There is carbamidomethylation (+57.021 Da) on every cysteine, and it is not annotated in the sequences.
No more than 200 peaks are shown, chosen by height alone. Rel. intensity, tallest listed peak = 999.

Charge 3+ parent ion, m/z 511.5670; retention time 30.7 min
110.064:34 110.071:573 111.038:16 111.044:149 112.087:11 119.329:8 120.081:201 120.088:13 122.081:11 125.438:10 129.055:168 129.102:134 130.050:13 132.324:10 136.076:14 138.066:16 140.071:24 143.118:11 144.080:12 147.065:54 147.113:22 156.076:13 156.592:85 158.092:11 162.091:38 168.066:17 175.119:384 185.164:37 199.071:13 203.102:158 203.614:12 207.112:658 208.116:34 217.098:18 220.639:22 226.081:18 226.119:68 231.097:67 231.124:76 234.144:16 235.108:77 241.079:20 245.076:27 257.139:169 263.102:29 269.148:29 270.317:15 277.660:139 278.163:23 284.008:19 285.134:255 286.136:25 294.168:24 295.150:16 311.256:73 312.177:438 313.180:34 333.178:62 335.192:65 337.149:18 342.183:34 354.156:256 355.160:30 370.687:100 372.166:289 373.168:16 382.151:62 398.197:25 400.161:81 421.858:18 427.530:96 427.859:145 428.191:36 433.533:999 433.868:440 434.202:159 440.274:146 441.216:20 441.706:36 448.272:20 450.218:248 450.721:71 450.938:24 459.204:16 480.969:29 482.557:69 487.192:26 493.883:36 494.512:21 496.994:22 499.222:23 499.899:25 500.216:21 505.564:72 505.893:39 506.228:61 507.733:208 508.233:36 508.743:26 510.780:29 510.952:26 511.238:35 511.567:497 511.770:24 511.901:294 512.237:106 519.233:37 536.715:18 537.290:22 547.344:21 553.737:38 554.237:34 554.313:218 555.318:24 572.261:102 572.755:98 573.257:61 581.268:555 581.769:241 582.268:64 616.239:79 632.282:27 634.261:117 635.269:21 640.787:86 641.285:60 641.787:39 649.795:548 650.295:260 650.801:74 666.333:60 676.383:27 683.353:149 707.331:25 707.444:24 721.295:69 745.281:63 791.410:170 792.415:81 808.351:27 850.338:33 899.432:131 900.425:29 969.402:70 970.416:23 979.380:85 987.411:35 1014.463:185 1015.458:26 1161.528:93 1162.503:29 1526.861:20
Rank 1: SFHFDSEENKHR
Match confidence: 0.99
Modifications: none
Calculated mass: 1531.6804 Da
Bonds covered: 11 of 11
Protein: Transmembrane 4 L6 family member 20 (TM4SF20, Q53R12)
Measured neutral mass: 1531.679 Da
Order taken from the database: none
What each peak is: {"433.533": "y10+++", "207.112": "a2", "110.071": "imm H", "581.268": "y9++", "649.795": "y10++", "511.567": "p+++", "433.868": "y10+++ isotope", "312.177": "y2", "175.119": "y1", "511.901": "p+++ isotope", "372.166": "b3", "650.295": "y10++ isotope", "354.156": "b3-H2O", "285.134": "internal FH", "450.218": "y7++", "581.769": "y9++ isotope", "554.313": "y4", "507.733": "y8++", "120.081": "imm F", "1014.463": "y8", "257.139": "internal FH-CO", "434.202": "y10+++ 2nd isotope", "683.353": "y5", "440.274": "y3", "277.660": "y4++", "899.432": "y7", "634.261": "b5", "512.237": "p+++ 2nd isotope", "572.261": "y9-H2O++", "572.755": "y9-NH3++", "1161.528": "y9", "640.787": "y10-H2O++", "156.592": "y2++", "979.380": "b8", "400.161": "internal HFD", "235.108": "b2", "650.801": "y10++ 2nd isotope", "505.564": "p-H2O+++", "450.721": "y7++ isotope", "482.557": "y11+++", "721.295": "b6", "582.268": "y9++ 2nd isotope", "333.178": "y5-H2O++", "573.257": "y9-NH3++ isotope", "506.228": "p-H2O+++ 2nd isotope", "666.333": "y5-NH3", "641.285": "y10-H2O++ isotope", "641.787": "y10-H2O++ 2nd isotope", "505.893": "p-H2O+++ isotope", "519.233": "b4", "441.706": "y7-NH3++", "508.233": "y8++ isotope", "313.180": "y2 isotope", "208.116": "a2 isotope", "342.183": "y5++", "850.338": "b7", "355.160": "b3-H2O isotope", "269.148": "y4-NH3++", "263.102": "internal FD", "487.192": "internal HFDS", "1015.458": "y8 isotope", "286.136": "internal FH isotope", "398.197": "y6-NH3++", "294.168": "y2-H2O", "555.318": "y4 isotope", "278.163": "y4++ isotope", "499.222": "y8-NH3++", "220.639": "y3++", "537.290": "y4-NH3", "635.269": "b5 isotope", "441.216": "y7-H2O++", "217.098": "b2-H2O", "373.168": "b3 isotope", "295.150": "y2-NH3", "112.087": "imm R-NH3", "158.092": "y1-NH3"}

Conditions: Organism(s): Homo sapiens. Fragmentation was done with HCD.